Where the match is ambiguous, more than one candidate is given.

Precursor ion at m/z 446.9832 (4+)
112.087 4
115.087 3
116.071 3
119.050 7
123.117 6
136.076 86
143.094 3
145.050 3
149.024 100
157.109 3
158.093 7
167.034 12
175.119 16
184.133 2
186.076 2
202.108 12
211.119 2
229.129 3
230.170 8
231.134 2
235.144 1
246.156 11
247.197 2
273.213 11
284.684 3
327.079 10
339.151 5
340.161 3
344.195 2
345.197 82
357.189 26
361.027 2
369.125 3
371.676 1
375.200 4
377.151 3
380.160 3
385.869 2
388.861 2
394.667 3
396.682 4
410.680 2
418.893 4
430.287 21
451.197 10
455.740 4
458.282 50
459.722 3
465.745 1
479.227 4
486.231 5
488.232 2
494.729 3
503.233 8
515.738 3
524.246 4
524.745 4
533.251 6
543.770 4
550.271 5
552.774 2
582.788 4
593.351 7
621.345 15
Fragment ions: [(175.119, "y1"), (246.156, "y2"), (533.251, "y9++"), (582.788, "y10++"), (345.197, "b1"), (458.282, "b2"), (621.345, "b3"), (157.109, "y1-H2O"), (158.093, "y1-NH3"), (229.129, "y2-NH3"), (524.246, "y9-H2O++"), (524.745, "y9-NH3++"), (430.287, "a2"), (593.351, "a3"), (112.087, "imm R-NH3"), (136.076, "imm Y"), (230.170, "cleaved tag")]
Peptide call: (+229.16)-DLYVSIQPVQEAR with a calcium ion in place of two protons (+37.947 Da) (unlocalised)
Confidence: probable, 90%
Not ruled out: none in contention
Protein: RNA 3'-terminal phosphate cyclase (RtcA, Q9D7H3) | Residues: 224-236 | Taxon: Mus musculus | Neutral mass: 1783.904 Da

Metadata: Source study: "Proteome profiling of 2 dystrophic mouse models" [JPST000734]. Sample organism: Mus musculus. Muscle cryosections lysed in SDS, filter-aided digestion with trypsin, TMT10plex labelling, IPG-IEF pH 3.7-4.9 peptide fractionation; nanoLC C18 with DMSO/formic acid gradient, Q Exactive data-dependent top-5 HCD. Recorded for this sample: strain: C57BL/6 background; material: tibialis anterior muscle; health: mixed: healthy and Duchenne muscular dystrophy models; multiplexed genotypes: wild type, mdx, mdx52 (3 mice each); fraction: IEF fraction 32. Protease: trypsin. Precursors were fragmented using HCD; instrument: Q Exactive.